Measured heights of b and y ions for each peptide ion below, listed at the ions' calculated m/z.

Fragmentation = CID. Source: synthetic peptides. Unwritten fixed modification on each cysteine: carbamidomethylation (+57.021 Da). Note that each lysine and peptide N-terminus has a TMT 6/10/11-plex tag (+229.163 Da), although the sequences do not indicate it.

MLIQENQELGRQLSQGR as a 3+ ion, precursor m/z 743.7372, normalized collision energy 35
232.140, 2 y2
344.690, 1 y6 2+
360.199, 6 y3
361.211, 27 b1
422.741, 2 y7 2+
447.231, 20 y4
451.252, 3 y8 2+
474.295, 42 b2
507.794, 54 y9 2+
560.315, 18 y5
572.315, 5 y10 2+
587.379, 55 b3
636.344, 8 y11 2+
688.374, 25 y6
693.366, 100 y12 2+
715.437, 64 b4
757.887, 11 y13 2+
771.419, 24 b11 2+
821.916, 20 y14 2+
835.448, 23 b12 2+
844.480, 50 b5
878.458, 66 y15 2+
891.990, 34 b13 2+
901.496, 16 y8
935.000, 94 y16 2+
958.523, 44 b6
999.536, 25 b15 2+
1014.580, 14 y9
1028.046, 57 b16 2+
1086.582, 7 b7
1143.623, 2 y10
1215.624, 22 b8
1328.708, 8 b9
1385.724, 3 y12

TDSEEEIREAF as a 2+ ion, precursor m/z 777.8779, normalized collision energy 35
331.218, 8 b1
446.245, 57 b2
447.222, 12 y7 2+
522.267, 7 y4
533.277, 6 b3
595.299, 20 b8 2+
635.351, 90 y5
659.820, 35 b9 2+
662.319, 25 b4
695.338, 67 b10 2+
764.394, 18 y6
791.362, 30 b5
893.436, 23 y7
920.405, 100 b6
1022.479, 5 y8
1033.489, 16 b7
1109.511, 62 y9
1224.538, 11 y10

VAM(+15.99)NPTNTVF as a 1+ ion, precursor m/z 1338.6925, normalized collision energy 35
400.276, 4 b2
547.311, 6 b3
661.354, 27 b4
678.346, 4 y6
758.407, 2 b5
792.389, 2 y7
859.455, 8 b6
939.424, 1 y8
973.497, 27 b7
1010.461, 33 y9
1074.545, 45 b8
1173.614, 100 b9

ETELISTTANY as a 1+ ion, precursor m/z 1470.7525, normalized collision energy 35
460.260, 4 b2
589.303, 40 b3
702.387, 64 b4
815.471, 100 b5
902.503, 37 b6
1003.551, 21 b7
1104.599, 22 b8
1175.636, 26 b9
1289.679, 69 b10